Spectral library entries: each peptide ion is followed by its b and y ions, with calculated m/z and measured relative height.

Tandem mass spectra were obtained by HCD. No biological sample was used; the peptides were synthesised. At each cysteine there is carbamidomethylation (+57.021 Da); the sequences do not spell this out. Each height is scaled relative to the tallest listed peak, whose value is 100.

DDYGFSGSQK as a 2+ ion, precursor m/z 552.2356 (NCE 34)
[
#1 147.113	31 y1
#2 231.061	23 b2
#3 275.171	8 y2
#4 327.166	5 y6++
#5 362.203	9 y3
#6 394.124	3 b3
#7 419.225	18 y4
#8 437.209	4 y8++
#9 451.146	7 b4
#10 506.257	51 y5
#11 653.325	34 y6
#12 710.347	100 y7
#13 873.410	34 y8
#14 988.437	3 y9
]

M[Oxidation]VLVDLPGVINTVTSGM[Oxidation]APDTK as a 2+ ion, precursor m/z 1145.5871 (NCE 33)
[
#1 147.113	6 y1
#2 247.111	83 b2
#3 248.160	23 y2
#4 360.195	100 b3
#5 459.264	9 b4
#6 460.240	37 y4
#7 531.277	10 y5
#8 574.291	24 b5
#9 735.334	9 y7
#10 822.366	15 y8
#11 923.414	14 y9
#12 1237.573	7 y12
#13 1350.657	10 y13
#14 1603.800	16 y16
]

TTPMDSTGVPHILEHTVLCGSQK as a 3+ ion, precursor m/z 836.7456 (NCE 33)
[
#1 147.113	45 y1
#2 181.605	31 y3++
#3 203.103	42 b2
#4 275.171	15 y2
#5 362.203	11 y3
#6 419.225	26 y4
#7 515.261	10 y9++
#8 579.255	47 y5
#9 692.340	42 y6
#10 791.408	18 y7
#11 809.922	100 y14++
#12 887.967	15 y16++
#13 892.456	35 y8
#14 938.491	11 y17++
#15 1029.515	37 y9
#16 1039.520	35 y19++
#17 1158.557	19 y10
#18 1271.641	42 y11
#19 1384.725	15 y12
#20 1618.837	47 y14
]

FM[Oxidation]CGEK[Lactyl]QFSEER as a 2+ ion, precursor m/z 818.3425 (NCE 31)
[
#1 175.119	62 y1
#2 295.111	100 b2
#3 304.162	63 y2
#4 433.204	44 y3
#5 498.243	5 y7++
#6 512.163	23 b4
#7 520.236	82 y4
#8 562.765	1 y8++
#9 591.275	1 y9++
#10 667.305	83 y5
#11 795.363	82 y6
#12 995.479	76 y7
#13 1124.522	26 y8
#14 1181.543	92 y9
]

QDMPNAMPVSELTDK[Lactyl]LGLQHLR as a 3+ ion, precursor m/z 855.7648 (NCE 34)
[
#1 175.119	33 y1
#2 244.093	89 b2
#3 288.203	16 y2
#4 333.706	1 y5++
#5 362.217	5 y6++
#6 375.133	41 b3
#7 418.759	3 y7++
#8 425.262	27 y3
#9 518.817	5 y8++
#10 553.320	27 y4
#11 576.330	3 y9++
#12 626.854	6 y10++
#13 657.266	7 b6
#14 666.405	17 y5
#15 683.396	4 y11++
#16 723.426	100 y6
#17 747.917	1 y12++
#18 788.307	8 b7
#19 791.433	12 y13++
#20 836.510	52 y7
#21 840.968	3 y14++
#22 889.494	49 y15++
#23 955.014	8 y16++
#24 990.533	4 y17++
#25 1036.626	51 y8
#26 1096.081	14 y19++
#27 1139.546	3 b20++
#28 1151.653	38 y9
#29 1252.701	63 y10
#30 1365.785	27 y11
#31 1494.828	11 y12
#32 1529.661	3 b14
#33 1581.859	32 y13
#34 1680.928	7 y14
#35 1777.981	48 y15
]

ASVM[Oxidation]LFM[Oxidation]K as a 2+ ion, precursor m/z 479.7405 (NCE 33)
[
#1 147.113	100 y1
#2 159.076	18 b2
#3 258.145	15 b3
#4 294.148	36 y2
#5 400.706	11 y6++
#6 441.217	28 y3
#7 554.301	30 y4
#8 701.336	46 y5
#9 800.404	14 y6
#10 887.437	13 y7
]

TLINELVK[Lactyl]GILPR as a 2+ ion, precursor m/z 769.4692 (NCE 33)
[
#1 175.119	17 y1
#2 215.139	69 b2
#3 272.172	54 y2
#4 328.223	5 b3
#5 385.256	32 y3
#6 442.266	6 b4
#7 498.340	7 y4
#8 555.361	57 y5
#9 571.309	10 b5
#10 684.393	4 b6
#11 755.477	77 y6
#12 854.546	75 y7
#13 967.630	70 y8
#14 1096.672	35 y9
#15 1210.715	100 y10
#16 1323.799	40 y11
]

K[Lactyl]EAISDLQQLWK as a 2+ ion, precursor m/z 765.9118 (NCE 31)
[
#1 147.113	54 y1
#2 330.166	50 b2
#3 333.192	25 y2
#4 401.203	100 b3
#5 446.276	2 y3
#6 509.272	10 y8++
#7 514.287	29 b4
#8 574.335	7 y4
#9 599.819	5 b10++
#10 702.393	6 y5
#11 815.477	20 y6
#12 829.430	5 b7
#13 930.504	12 y7
#14 957.489	2 b8
#15 1017.536	15 y8
#16 1085.547	3 b9
#17 1130.620	10 y9
#18 1201.658	36 y10
#19 1330.700	6 y11
]

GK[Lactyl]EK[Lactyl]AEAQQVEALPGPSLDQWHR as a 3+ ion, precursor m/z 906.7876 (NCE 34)
[
#1 175.119	35 y1
#2 258.145	18 b2
#3 312.178	3 y2
#4 387.187	4 b3
#5 498.257	4 y3
#6 519.759	9 y8++
#7 548.270	7 y9++
#8 587.304	6 b4
#9 596.797	30 y10++
#10 607.307	4 b10++
#11 626.316	15 y4
#12 658.341	5 b5
#13 741.343	5 y5
#14 787.383	7 b6
#15 854.427	5 y6
#16 858.420	13 b7
#17 941.459	4 y7
#18 986.479	5 b8
#19 989.510	6 b18++
#20 1038.512	10 y8
#21 1095.533	16 y9
#22 1114.537	9 b9
#23 1192.586	100 y10
#24 1305.670	7 y11
#25 1376.707	6 y12
#26 1604.818	5 y14
]

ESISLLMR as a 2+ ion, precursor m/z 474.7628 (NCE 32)
[
#1 175.119	48 y1
#2 217.082	19 b2
#3 266.667	1 y4++
#4 306.159	22 y2
#5 310.183	2 y5++
#6 330.166	2 b3
#7 366.725	2 y6++
#8 410.241	1 y7++
#9 419.243	53 y3
#10 530.282	1 b5
#11 532.328	28 y4
#12 619.360	100 y5
#13 643.366	1 b6
#14 732.444	20 y6
#15 774.407	1 b7
#16 819.476	6 y7
]

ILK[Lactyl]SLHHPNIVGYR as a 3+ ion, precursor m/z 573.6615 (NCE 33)
[
#1 175.119	13 y1
#2 227.175	10 b2
#3 314.207	6 b5++
#4 338.182	13 y2
#5 395.204	11 y3
#6 409.730	13 y7++
#7 427.292	7 b3
#8 451.266	1 b7++
#9 478.259	13 y8++
#10 494.272	12 y4
#11 514.324	2 b4
#12 546.789	16 y9++
#13 556.814	2 b9++
#14 603.331	6 y10++
#15 607.356	9 y5
#16 613.356	1 b10++
#17 646.847	35 y11++
#18 721.399	10 y6
#19 746.905	79 y12++
#20 764.466	5 b6
#21 803.447	38 y13++
#22 818.452	100 y7
#23 901.525	4 b7
#24 955.511	40 y8
#25 1092.570	8 y9
#26 1112.621	1 b9
#27 1205.654	1 y10
#28 1292.686	3 y11
]

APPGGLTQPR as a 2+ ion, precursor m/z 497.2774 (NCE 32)
[
#1 169.097	36 b2
#2 175.119	6 y1
#3 266.150	1 b3
#4 272.172	5 y2
#5 323.171	2 b4
#6 364.706	1 y7++
#7 380.193	1 b5
#8 400.230	1 y3
#9 413.233	20 y8++
#10 461.759	53 y9++
#11 493.277	1 b6
#12 501.278	3 y4
#13 614.362	1 y5
#14 671.383	4 y6
#15 728.405	14 y7
#16 819.436	1 b9
#17 825.458	100 y8
#18 922.510	1 y9
]